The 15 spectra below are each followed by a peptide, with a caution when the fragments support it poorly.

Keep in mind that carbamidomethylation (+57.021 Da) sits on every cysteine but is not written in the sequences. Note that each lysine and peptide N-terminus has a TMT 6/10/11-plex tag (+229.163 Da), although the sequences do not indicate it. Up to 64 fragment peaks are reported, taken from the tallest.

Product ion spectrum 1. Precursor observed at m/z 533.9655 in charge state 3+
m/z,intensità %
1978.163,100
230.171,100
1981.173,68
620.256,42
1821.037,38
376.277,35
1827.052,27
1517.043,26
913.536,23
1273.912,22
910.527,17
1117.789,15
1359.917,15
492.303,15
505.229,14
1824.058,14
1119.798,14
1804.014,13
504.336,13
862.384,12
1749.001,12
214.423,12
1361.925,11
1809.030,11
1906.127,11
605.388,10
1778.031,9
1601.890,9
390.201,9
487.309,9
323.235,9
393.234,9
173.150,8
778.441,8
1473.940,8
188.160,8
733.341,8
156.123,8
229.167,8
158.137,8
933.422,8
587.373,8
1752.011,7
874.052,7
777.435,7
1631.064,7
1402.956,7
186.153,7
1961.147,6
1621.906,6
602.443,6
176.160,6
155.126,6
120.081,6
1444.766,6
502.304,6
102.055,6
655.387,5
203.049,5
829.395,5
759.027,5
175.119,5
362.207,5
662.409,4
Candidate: YVLGDTAM[Oxidation]QK 90%
Residues the ladder does not order: T6-M8
Interpreted peaks:
230.171	whole tag
376.277	y1
492.303	b2
504.336	y2
605.388	b3
487.309	y2-NH3
393.234	b1
587.373	b3-H2O
777.435	b5
662.409	b4

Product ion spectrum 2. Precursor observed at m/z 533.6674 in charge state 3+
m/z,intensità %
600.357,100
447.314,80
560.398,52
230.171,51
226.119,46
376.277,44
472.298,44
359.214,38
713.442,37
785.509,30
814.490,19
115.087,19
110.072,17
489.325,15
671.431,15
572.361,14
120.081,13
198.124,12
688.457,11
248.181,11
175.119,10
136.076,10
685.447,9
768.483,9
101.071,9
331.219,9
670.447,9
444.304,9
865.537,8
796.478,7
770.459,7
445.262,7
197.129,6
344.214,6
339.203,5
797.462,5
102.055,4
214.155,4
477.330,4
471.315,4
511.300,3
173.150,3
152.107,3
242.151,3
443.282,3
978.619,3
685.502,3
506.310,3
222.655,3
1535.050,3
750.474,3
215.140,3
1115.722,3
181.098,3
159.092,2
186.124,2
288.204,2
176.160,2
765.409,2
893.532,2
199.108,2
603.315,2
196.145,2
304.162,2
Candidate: EIQLTPQIAK 99%
Residues the ladder does not order: none
Interpreted peaks:
600.357	b3
447.314	y2
560.398	y3
230.171	whole tag
226.119	int(PQ)
376.277	y1
472.298	b2
359.214	b1
713.442	b4
785.509	y5
814.490	b5
671.431	y4-NH3
572.361	a3
198.124	int(PQ-CO)
688.457	y4
685.447	a4
768.483	y5-NH3
101.071	imm(Q)
331.219	a1
670.447	y4-H2O
444.304	a2
796.478	b5-H2O
197.129	int(LT-H2O)
339.203	int(PQI)
797.462	b5-NH3
102.055	imm(E)
214.155	int(IQ-CO)
242.151	int(IQ)
215.140	int(LT)
181.098	int(TP-H2O)
893.532	b6-H2O
199.108	int(TP)

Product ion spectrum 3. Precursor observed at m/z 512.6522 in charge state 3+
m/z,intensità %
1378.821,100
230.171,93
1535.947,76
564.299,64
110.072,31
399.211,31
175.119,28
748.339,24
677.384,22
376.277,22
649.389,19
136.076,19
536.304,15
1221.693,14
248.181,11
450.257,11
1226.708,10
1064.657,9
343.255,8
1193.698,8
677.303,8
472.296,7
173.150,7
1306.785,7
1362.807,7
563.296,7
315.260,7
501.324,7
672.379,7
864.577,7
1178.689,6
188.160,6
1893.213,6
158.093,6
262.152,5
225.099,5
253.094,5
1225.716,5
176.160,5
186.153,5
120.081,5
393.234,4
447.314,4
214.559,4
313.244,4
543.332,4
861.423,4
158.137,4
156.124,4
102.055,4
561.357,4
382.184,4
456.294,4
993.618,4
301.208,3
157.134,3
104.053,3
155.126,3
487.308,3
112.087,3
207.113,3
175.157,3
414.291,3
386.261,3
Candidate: LEAEMKK 90%
Residues the ladder does not order: M5-K6
Interpreted peaks:
230.171	whole tag
1535.947	parent
376.277	y1
1064.657	y5
343.255	b1
1193.698	y6
472.296	b2
315.260	a1
672.379	b4
864.577	y3
543.332	b3
102.055	imm(E)
993.618	y4
104.053	imm(M)

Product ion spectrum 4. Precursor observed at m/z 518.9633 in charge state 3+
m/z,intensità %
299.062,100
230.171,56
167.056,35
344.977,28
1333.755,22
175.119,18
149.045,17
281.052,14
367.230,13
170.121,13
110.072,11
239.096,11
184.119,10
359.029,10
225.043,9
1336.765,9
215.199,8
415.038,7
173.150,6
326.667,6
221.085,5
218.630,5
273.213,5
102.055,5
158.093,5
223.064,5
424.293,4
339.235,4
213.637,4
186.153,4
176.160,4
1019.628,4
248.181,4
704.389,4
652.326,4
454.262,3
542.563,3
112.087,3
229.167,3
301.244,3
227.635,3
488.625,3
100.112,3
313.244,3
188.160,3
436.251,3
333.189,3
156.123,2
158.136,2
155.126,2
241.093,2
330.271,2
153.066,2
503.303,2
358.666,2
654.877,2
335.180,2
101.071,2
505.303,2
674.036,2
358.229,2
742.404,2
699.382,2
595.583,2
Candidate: HSMKAHMVR 80%; or other 20%
Interpreted peaks:
230.171	whole tag
175.119	y1
367.230	b1
110.072	imm(H)
184.119	b1++
218.630	b2-H2O++
158.093	y1-NH3
339.235	a1
454.262	b2
112.087	imm(R-NH3)
227.635	b2++
436.251	b2-H2O

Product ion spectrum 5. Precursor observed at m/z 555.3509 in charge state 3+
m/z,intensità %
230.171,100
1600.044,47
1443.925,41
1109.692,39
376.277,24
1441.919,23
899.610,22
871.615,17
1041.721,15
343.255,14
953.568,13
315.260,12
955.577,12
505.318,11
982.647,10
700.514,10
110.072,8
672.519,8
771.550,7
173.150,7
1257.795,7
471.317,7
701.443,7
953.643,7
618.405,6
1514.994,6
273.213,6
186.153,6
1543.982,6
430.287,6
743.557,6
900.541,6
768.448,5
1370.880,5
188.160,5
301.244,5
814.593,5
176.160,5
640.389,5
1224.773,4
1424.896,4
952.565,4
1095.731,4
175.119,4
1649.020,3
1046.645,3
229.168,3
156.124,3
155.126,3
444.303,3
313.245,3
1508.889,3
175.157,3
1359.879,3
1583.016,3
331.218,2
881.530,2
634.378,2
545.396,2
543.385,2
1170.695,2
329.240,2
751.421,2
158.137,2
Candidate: LKAQM[Oxidation]IEK 99%
Residues the ladder does not order: none
Interpreted peaks:
230.171	whole tag
376.277	y1
899.610	b4
871.615	a4
343.255	b1
315.260	a1
505.318	y2
982.647	b5-CH4SO
700.514	b2
672.519	a2
771.550	b3
1257.795	y7-CH4SO
701.443	y4-CH4SO
618.405	y3
743.557	a3
900.541	y6-CH4SO
1224.773	b7-CH4SO
1095.731	b6-CH4SO
1046.645	b5

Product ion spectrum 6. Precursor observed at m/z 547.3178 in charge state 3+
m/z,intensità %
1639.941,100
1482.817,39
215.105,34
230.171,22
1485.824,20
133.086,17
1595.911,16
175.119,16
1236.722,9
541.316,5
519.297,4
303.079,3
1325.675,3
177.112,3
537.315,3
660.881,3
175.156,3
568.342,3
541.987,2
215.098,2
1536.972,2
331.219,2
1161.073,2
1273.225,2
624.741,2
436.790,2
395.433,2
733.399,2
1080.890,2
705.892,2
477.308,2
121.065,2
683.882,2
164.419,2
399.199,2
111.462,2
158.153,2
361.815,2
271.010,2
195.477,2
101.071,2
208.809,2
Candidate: TSTATSKTQTR 90%
Residues the ladder does not order: S2-T3, A4-K7, Q9-T10
Interpreted peaks:
1639.941	parent
230.171	whole tag
175.119	y1
1236.722	b8
541.316	parent-H2O+++
519.297	b3
568.342	b7++
331.219	b1
101.071	imm(Q)

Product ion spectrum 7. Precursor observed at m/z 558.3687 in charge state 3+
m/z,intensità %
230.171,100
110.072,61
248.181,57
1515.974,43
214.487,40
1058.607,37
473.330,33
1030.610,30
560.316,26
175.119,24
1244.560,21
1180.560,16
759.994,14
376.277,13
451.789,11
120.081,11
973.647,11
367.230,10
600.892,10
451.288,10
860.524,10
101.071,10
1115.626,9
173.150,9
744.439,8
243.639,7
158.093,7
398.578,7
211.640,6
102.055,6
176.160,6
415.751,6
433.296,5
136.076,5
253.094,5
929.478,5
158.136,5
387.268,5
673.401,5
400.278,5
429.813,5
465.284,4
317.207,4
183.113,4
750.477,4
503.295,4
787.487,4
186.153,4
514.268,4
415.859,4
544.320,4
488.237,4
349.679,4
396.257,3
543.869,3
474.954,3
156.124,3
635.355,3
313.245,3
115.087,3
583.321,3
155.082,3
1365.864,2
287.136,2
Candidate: SVKLSLNPK 90%
Residues the ladder does not order: V2-K3
Interpreted peaks:
230.171	whole tag
473.330	y2
376.277	y1
973.647	b5
600.892	b7++
387.268	b3++
317.207	b1
787.487	y5
543.869	b6++

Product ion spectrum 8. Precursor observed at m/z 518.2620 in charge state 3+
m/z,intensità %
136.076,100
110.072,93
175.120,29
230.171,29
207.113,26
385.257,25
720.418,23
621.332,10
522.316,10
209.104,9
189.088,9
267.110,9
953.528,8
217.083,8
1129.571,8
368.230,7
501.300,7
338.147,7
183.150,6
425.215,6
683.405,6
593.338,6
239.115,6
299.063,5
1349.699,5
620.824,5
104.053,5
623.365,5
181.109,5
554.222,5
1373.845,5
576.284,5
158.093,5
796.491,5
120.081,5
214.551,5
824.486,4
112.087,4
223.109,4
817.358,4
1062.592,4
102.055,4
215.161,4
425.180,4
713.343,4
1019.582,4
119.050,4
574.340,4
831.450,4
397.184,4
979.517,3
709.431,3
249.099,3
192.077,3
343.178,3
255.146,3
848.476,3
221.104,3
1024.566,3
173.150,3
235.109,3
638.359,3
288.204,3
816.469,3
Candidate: RDHVFEDSYR 90%
Residues the ladder does not order: R1-D2, V4-D7, S8-Y9
Interpreted peaks:
136.076	imm(Y)
110.072	imm(H)
175.120	y1
230.171	whole tag
621.332	b3-NH3
501.300	b2
425.215	y3
158.093	y1-NH3
120.081	imm(F)
112.087	imm(R-NH3)
102.055	imm(E)
638.359	b3

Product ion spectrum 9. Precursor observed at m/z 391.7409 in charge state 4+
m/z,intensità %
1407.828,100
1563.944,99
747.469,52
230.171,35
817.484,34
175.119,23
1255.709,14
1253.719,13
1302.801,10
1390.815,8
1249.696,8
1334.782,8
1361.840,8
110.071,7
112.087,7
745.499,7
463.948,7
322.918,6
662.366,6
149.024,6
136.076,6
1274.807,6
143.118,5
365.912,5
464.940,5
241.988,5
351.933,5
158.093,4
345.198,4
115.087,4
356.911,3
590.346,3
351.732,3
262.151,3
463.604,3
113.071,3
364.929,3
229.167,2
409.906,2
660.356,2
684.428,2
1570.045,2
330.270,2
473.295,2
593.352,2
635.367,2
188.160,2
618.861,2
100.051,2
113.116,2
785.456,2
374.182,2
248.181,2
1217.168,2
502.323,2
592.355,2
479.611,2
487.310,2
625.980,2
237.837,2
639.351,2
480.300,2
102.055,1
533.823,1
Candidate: DKDAGKSR 98%
Residues the ladder does not order: A4-K6
Interpreted peaks:
1563.944	parent
747.469	y5
230.171	whole tag
817.484	b3
175.119	y1
1302.801	b6
112.087	imm(R-NH3)
463.948	b7+++
1274.807	a6
158.093	y1-NH3
345.198	b1
351.732	b2++
262.151	y2
502.323	int(GKS)

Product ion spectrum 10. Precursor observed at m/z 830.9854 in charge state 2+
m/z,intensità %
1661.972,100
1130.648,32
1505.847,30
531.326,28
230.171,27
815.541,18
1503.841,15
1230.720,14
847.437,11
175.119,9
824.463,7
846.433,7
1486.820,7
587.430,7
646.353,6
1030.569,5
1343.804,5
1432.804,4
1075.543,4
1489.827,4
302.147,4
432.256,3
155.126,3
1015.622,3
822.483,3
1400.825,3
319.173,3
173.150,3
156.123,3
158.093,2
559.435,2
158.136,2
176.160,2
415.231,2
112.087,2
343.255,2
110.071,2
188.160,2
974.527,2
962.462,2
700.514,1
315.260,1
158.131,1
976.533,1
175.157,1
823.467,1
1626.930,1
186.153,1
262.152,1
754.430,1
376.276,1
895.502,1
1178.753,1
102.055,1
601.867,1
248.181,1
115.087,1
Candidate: KLDAEDVIGSR 99%
Residues the ladder does not order: A4-E5
Interpreted peaks:
1130.648	b6
531.326	y5
230.171	whole tag
815.541	b3
175.119	y1
846.433	y8
587.430	b1
646.353	y6
302.147	y3-NH3
432.256	y4
1015.622	b5
319.173	y3
158.093	y1-NH3
559.435	a1
415.231	y4-NH3
112.087	imm(R-NH3)
700.514	b2
262.152	y2
102.055	imm(E)

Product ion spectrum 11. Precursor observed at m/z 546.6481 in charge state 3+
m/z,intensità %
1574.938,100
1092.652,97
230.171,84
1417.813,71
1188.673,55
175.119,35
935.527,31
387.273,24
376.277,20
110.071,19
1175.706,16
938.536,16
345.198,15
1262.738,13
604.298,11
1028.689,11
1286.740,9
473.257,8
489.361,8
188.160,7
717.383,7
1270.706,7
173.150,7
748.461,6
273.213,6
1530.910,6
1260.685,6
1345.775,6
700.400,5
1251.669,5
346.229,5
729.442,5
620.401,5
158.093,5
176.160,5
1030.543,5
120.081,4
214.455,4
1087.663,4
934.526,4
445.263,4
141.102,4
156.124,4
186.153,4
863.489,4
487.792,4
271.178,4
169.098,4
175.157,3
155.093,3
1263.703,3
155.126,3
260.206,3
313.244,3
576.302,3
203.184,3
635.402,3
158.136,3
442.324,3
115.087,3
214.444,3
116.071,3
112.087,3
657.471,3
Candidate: M[Oxidation]SSEKVDVLR 90%
Residues the ladder does not order: M1-S3, E4-D7, V8-L9
Interpreted peaks:
230.171	whole tag
175.119	y1
387.273	y3
1286.740	b8-CH4SO
1251.669	b7
158.093	y1-NH3
1087.663	y7
271.178	y2-NH3
112.087	imm(R-NH3)

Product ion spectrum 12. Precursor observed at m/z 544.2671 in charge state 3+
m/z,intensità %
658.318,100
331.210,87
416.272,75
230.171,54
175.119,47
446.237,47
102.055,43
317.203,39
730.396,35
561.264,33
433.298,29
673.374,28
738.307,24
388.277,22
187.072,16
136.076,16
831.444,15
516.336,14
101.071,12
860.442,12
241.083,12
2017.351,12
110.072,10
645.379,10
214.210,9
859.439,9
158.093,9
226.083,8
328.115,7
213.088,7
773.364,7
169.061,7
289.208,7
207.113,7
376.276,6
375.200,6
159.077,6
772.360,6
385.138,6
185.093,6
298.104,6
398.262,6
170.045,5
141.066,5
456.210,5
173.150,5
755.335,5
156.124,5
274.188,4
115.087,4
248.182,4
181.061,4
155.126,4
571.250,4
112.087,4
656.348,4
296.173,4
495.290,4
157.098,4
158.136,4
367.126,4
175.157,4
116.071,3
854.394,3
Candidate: SVQEGENPDDGVR 99%
Residues the ladder does not order: Q3-E4
Interpreted peaks:
658.318	y6
331.210	y3
416.272	b2
230.171	whole tag
175.119	y1
446.237	y4
102.055	imm(E)
317.203	b1
730.396	b5
561.264	y5
673.374	b4
388.277	a2
187.072	int(EG)
831.444	a6
516.336	a3
101.071	imm(Q)
645.379	a4
859.439	b6
158.093	y1-NH3
328.115	int(PDD)
213.088	int(PD)
169.061	int(EG-H2O)
289.208	a1
159.077	int(EG-CO)
772.360	y7
385.138	int(PDDG)
185.093	int(PD-CO)
398.262	b2-H2O
755.335	y7-NH3
274.188	y2
112.087	imm(R-NH3)
656.348	b4-NH3
157.098	int(GV)

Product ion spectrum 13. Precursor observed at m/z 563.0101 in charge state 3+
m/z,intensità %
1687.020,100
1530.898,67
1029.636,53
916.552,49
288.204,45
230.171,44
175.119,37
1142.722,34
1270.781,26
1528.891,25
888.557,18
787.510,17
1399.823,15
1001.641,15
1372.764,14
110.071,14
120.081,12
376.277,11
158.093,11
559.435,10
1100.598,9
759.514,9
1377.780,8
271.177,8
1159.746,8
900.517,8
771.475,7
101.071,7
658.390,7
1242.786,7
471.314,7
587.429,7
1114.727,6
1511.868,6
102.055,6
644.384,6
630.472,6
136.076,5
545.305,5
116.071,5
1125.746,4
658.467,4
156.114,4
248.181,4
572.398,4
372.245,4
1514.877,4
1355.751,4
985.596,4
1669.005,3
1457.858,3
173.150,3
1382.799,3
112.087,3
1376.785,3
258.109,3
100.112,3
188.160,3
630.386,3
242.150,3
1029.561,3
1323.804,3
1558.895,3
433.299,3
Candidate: KAEELLQELR 99%
Residues the ladder does not order: none
Interpreted peaks:
1687.020	parent
1029.636	b5
916.552	b4
288.204	y2
230.171	whole tag
175.119	y1
1142.722	b6
1270.781	b7
888.557	a4
787.510	b3
1399.823	b8
1001.641	a5
158.093	y1-NH3
559.435	a1
1100.598	y9
759.514	a3
271.177	y2-NH3
900.517	y7
771.475	y6
101.071	imm(Q)
658.390	y5
1242.786	a7
587.429	b1
1114.727	a6
102.055	imm(E)
630.472	a2
545.305	y4
658.467	b2
1382.799	b8-NH3
112.087	imm(R-NH3)
258.109	int(QE)
242.150	int(LQ)
1029.561	y8

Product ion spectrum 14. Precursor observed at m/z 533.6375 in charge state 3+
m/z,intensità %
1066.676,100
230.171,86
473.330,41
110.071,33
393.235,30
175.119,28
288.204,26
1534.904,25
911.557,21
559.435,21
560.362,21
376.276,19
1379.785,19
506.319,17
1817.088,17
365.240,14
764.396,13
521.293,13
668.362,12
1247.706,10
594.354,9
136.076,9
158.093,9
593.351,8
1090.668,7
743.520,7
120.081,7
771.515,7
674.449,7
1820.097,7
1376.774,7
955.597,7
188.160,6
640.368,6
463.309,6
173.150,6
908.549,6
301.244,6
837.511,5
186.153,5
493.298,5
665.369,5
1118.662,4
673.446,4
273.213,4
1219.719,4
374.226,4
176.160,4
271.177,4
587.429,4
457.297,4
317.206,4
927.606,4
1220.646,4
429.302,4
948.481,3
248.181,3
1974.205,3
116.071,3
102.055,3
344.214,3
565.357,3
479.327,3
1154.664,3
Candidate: KM[Oxidation]TPSYEIR 90%
Residues the ladder does not order: M2-T3, P4-E7
Interpreted peaks:
230.171	whole tag
175.119	y1
288.204	y2
559.435	a1
764.396	y6
1247.706	b7-CH4SO
136.076	imm(Y)
158.093	y1-NH3
771.515	b3-CH4SO
955.597	b5-CH4SO
1118.662	b6-CH4SO
271.177	y2-NH3
587.429	b1
948.481	y8-CH4SO
102.055	imm(E)

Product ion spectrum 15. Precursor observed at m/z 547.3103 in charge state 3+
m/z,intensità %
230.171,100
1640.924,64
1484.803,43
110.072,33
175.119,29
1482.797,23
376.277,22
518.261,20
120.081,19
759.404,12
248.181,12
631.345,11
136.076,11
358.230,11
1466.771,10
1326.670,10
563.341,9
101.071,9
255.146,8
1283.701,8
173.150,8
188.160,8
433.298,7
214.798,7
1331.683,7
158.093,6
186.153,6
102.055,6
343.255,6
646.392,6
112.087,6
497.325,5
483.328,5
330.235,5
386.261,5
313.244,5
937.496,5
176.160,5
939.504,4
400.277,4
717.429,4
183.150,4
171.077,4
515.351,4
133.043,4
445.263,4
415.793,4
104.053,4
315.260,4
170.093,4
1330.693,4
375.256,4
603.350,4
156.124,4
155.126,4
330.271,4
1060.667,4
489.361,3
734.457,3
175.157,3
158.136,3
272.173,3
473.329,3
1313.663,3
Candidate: QCLQFAMKR 99%
Residues the ladder does not order: A6-K8
Interpreted peaks:
230.171	whole tag
175.119	y1
518.261	b2
120.081	imm(F)
759.404	b4
631.345	b3
358.230	b1
101.071	imm(Q)
158.093	y1-NH3
646.392	y3-NH3
112.087	imm(R-NH3)
330.235	a1
717.429	y4-NH3
515.351	y2-NH3
133.043	imm(C(cam))
104.053	imm(M)
603.350	a3
734.457	y4

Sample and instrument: Sample species: Homo sapiens. Protein digestion was performed with trypsin. Instrument for these spectra: Q Exactive HF-X. Fragment m/z values are singly charged equivalents where a charge could be assigned, and as recorded otherwise.